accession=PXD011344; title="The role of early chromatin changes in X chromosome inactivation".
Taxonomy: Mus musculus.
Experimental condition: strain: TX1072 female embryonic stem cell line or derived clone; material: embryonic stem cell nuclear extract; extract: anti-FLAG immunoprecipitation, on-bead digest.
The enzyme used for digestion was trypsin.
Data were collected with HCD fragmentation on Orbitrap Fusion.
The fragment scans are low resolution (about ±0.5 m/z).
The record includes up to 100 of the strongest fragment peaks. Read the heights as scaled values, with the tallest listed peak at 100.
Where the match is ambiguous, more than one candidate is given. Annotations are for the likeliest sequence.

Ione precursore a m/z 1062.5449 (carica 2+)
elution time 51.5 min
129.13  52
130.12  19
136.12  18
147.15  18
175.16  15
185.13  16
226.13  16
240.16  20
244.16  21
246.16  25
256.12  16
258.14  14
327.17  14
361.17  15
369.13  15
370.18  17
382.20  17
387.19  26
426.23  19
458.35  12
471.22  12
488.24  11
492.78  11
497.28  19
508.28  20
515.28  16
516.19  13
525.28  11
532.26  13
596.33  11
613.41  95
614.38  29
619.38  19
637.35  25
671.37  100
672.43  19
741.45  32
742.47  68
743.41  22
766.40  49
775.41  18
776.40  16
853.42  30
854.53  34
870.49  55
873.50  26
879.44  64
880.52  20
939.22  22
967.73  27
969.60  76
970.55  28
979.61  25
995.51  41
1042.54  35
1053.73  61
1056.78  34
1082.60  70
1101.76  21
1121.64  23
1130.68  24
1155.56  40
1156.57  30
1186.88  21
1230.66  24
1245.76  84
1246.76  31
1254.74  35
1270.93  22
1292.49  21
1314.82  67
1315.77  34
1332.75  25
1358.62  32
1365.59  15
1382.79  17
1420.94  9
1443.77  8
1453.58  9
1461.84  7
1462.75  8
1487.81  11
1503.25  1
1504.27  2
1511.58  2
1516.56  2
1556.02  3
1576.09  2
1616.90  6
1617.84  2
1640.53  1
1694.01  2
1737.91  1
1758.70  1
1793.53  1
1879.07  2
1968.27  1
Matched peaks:
y1 +K: 147.15
y2 +V: 246.16
y3 +D: 361.17
y6 +PNV: 671.37
y7 +A: 742.47
y8 +Q: 870.49
y9 +V: 969.60
y10 +I: 1082.60
y11 +Y: 1245.76
y12 +I: 1358.62
y13 +E: 1487.81
y14 +E: 1616.90
b4: 508.28
b5 +E: 637.35
b6 +E: 766.40
b7 +I: 879.44
b8 +Y: 1042.54
b9 +I: 1155.56
b10 +V: 1254.74
b11 +Q: 1382.79
b16: 1879.07
y1-H2O: 129.13
b5-H2O: 619.38
parent-H2O²⁺: 1053.73
y6 M+1: 672.43
y7 M+1: 743.41
b7 M+1: 880.52
y9 M+1: 970.55
b9 M+1: 1156.57
y11 M+1: 1246.76
y14 M+1: 1617.84
Likeliest peptide: YSEKEEIYIVQAPNVDVK
Chance of being right: 0.99
Lower-ranked matches: n/a
Precursor error: -1.6 ppm
Matched intensity: 49%
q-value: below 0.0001
From protein: Mcf.2 transforming sequence (Mcf2, Q8BLE2)
Protein's organism: Mus musculus
Observed mass: 2123.075 Da
Order not fixed by the main ion series: Y1-K4, P13-V15